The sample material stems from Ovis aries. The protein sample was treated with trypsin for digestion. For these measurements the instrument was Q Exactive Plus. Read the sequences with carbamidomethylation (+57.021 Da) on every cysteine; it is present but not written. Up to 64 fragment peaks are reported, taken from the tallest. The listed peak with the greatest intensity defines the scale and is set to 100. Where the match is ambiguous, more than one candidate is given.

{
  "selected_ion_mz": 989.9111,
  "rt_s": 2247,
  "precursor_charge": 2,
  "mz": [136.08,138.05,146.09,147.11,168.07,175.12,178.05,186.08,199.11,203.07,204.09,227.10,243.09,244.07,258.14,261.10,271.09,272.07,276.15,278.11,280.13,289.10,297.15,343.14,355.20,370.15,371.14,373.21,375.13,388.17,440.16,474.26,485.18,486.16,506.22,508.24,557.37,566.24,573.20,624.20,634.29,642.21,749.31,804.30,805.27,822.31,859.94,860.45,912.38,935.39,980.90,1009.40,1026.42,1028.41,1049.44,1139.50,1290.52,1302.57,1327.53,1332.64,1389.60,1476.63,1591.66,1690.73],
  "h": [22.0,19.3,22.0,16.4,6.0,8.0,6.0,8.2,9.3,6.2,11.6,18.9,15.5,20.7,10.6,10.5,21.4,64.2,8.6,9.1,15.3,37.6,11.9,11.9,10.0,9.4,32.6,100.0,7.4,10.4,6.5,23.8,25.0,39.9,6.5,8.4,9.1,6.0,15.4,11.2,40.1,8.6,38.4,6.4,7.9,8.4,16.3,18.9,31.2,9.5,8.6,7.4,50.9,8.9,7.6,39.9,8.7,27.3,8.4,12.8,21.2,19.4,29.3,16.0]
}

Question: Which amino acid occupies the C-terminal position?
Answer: Lysine (K).

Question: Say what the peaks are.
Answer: y3 at 373.21, b2-NH3 at 272.07, y8 at 1026.42, y5 at 634.29, b4-NH3 at 486.16, y9 at 1139.50, y6 at 749.31, b2 at 289.10, b3-NH3 at 371.14, y7 at 912.38, y13 at 1591.66, y10 at 1302.57, b4-H2O at 485.18, y4 at 474.26, Imm-Y at 136.08, b2-H2O at 271.09, y11 at 1389.60, y12 at 1476.63, PE internal at 227.10, y1 at 147.11, y14 at 1690.73, b5-NH3 at 573.20, y2-H2O at 258.14, a2 at 261.10, b3 at 388.17, y3-H2O at 355.20, b8-H2O at 935.39, b3-H2O at 370.15, TP internal at 199.11, NY internal at 278.11, y2 at 276.15, precursor-H2O++ at 980.90, b7-H2O at 822.31, b11-H2O at 1327.53, b9-H2O at 1049.44, y8-NH3 at 1009.40, CVD internal at 375.13, LNYD internal at 506.22, DS internal at 203.07

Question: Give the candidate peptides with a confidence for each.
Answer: QCVDSSYLNYDCTPEK (confidence 0.99)

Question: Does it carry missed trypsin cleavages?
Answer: Count: 0.